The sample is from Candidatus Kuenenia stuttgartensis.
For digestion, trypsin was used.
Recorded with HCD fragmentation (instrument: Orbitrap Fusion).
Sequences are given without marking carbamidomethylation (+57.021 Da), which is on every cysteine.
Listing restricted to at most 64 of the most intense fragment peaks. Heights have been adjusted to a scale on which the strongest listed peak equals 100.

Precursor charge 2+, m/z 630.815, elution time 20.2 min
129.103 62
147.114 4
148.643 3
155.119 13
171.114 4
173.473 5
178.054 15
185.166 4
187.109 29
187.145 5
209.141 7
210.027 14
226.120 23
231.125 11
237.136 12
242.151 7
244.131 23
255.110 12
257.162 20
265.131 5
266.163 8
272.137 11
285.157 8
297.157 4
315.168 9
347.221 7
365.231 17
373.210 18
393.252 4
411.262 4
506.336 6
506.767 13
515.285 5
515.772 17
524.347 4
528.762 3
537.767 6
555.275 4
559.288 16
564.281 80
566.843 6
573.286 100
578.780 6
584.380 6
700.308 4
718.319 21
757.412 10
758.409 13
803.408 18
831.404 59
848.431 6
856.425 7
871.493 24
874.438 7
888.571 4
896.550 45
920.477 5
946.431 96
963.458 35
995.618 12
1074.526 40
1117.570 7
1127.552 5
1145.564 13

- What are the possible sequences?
  #1 DRPFDSIDKAP | confident

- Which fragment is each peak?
  187.109 y2
244.131 int DK
255.110 b2-NH3
272.137 b2
315.168 int DKA
528.762 b9-H2O++
537.767 b9++
564.281 b10-H2O++
573.286 b10++
700.308 b6-H2O
718.319 b6
803.408 a7
831.404 b7
874.438 y8-H2O
946.431 b8
1074.526 b9
1117.570 a10
1127.552 b10-H2O
1145.564 b10